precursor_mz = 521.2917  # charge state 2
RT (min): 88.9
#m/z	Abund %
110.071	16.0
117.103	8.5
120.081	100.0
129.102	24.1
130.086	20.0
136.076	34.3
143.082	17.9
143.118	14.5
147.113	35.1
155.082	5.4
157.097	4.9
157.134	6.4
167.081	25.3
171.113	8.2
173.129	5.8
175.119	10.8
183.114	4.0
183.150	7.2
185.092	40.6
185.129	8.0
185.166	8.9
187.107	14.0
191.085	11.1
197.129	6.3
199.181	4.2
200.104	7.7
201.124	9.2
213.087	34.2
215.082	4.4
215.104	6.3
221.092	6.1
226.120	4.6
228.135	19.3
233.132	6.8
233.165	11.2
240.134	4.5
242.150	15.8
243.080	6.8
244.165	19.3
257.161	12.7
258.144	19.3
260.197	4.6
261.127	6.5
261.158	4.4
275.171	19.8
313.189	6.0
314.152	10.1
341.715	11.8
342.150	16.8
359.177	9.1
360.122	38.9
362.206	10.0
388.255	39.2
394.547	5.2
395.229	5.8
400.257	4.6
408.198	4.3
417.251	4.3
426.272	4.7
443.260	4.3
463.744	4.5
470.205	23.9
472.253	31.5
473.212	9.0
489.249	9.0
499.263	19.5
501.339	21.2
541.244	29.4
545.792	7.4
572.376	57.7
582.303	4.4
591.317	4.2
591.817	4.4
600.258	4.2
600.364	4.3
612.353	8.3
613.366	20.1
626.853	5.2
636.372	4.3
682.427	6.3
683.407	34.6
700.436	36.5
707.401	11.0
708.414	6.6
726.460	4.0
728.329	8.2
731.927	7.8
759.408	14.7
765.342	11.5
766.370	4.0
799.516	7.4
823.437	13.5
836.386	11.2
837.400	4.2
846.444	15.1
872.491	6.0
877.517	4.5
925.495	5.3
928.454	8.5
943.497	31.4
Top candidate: (pyro)-QMVQAILQK
Certainty: almost certain, 99%
Lower-ranked matches: n/a
Elemental formula: C46H80N12O13S | Share of listed intensity explained: 32% | Bond coverage: 7 of 8 | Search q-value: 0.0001 | Protein's organism: Rattus norvegicus
Explained peaks: 129.10: y1-H2O, 130.09: y1-NH3, 147.11: y1, 215.08: a2, 243.08: b2, 257.16: y2-H2O, 258.14: y2-NH3, 275.17: y2, 313.19: QAI internal, 314.15: a3, 342.15: b3, 359.18: MVQ internal, 388.26: y3, 400.26: y7 2+, 426.27: QAIL internal, 470.21: b4, 501.34: y4, 541.24: b5, 572.38: y5, 683.41: y6-NH3, 700.44: y6

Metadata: The sample was prepared from Rattus norvegicus. The enzyme used for digestion was trypsin. Instrument = Orbitrap Exploris 480; fragmentation = HCD.